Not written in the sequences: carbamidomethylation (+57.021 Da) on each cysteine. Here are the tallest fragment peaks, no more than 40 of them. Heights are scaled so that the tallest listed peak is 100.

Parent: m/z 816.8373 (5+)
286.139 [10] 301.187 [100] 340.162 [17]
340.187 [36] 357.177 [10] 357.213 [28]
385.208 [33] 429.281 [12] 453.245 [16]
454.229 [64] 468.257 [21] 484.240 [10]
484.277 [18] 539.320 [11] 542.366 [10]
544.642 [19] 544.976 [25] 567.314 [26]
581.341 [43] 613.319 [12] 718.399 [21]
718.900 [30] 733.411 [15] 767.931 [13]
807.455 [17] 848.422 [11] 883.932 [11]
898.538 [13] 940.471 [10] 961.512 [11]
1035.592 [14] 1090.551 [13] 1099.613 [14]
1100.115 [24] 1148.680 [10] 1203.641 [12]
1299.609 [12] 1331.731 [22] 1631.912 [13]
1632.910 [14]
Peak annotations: 301.187 y3 +PGK, 429.281 y4 +K, 542.366 y5 +L, 898.538 y8 +NIE, 1035.592 y9 +H, 1148.680 y10 +I, 718.399 y13++ +GTE, 767.931 y14++ +V, 1631.912 y15 +P, 544.642 y15+++, 1099.613 y20++, 733.411 y20+++, 385.208 b4, 484.277 b5 +V, 613.319 b6 +E, 1299.609 b13, 883.932 b18++, 940.471 b19++ +L, 807.455 y15-H2O++, 357.213 a4, 286.139 int. GDI, 340.162 int. PGNA, 340.187 int. PLE, 357.177 int. LEN, 453.245 int. PGNAL, 454.229 int. PLEN, 484.240 int. PVGTE, 567.314 int. PLENI, 544.976 y15+++ iso1, 718.900 y13++ iso1, 1100.115 y20++ iso1, 1632.910 y15 iso1
Peptide: VGDIVESGENADIKPGNALPLENIPVGTEIHNIELKPGK picked at isotope +3
Probability: 0.80
Other candidates: VGDIVESGENADIKPGNALPLEN[+0.9840]IPVGTEIHNIELKPGK picked at isotope +2 (0.05)
The extra dalton could be deamidation or an isotope peak.
Protein match: Large ribosomal subunit protein uL2 (rplB, A3DJH5)
Protein positions: 112-150
Taxon: Acetivibrio thermocellus
Precursor neutral mass: 4079.150 Da (M+3 peak)

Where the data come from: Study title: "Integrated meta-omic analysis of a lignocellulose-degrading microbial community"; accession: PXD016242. Sample details: organism: SEM1b microbial consortium (Ruminiclostridium thermocellum, Coprothermobacter proteolyticus, Methanothermobacter thermautotrophicus and others); material: cells from culture; medium: spruce cellulose medium; time: 13 h. The digest was prepared with trypsin. Fragmentation: HCD; instrument: Q Exactive.